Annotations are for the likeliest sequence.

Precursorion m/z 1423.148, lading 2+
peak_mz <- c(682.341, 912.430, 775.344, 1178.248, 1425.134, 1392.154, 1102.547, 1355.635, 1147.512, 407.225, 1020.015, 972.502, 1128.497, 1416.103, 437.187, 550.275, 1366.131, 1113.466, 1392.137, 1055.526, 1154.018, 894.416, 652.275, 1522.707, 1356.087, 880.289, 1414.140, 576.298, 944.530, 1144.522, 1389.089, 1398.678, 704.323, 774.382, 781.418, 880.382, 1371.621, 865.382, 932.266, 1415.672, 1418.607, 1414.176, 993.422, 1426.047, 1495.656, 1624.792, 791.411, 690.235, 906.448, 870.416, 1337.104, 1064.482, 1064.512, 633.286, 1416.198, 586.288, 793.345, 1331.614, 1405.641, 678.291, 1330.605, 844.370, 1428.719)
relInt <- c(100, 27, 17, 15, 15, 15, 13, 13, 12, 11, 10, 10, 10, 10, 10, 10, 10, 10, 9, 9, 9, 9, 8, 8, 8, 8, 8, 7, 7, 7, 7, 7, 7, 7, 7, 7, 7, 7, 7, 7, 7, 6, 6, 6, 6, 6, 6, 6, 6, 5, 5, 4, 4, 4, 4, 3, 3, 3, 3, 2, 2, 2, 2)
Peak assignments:
ion	m/z
y6	682.341
b7-18	775.344
b7	793.345
b8	880.382
y8-18	894.416
y8	912.430
b10	1128.497
b12	1330.605
y24^2	1337.104
precursor-18^2	1414.140
Possible sequences:
1. TAM[+15.9949]SSWLSTFTTSTSQSLTEPPDEKP: 0.90
Modified residues: oxidation on M3; Elemental formula: C122H189N29O47S; Theoretical neutral mass: 2844.3011 Da; Backbone bonds with an ion: 7 of 25; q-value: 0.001; Protein: Late secretory pathway protein AVL9 homolog (AVL9, Q8NBF6)

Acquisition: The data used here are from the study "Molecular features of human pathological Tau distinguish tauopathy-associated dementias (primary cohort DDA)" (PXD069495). Organism of origin: Homo sapiens. Proteolytic enzyme: trypsin. Mass spectrometer: timsTOF Pro.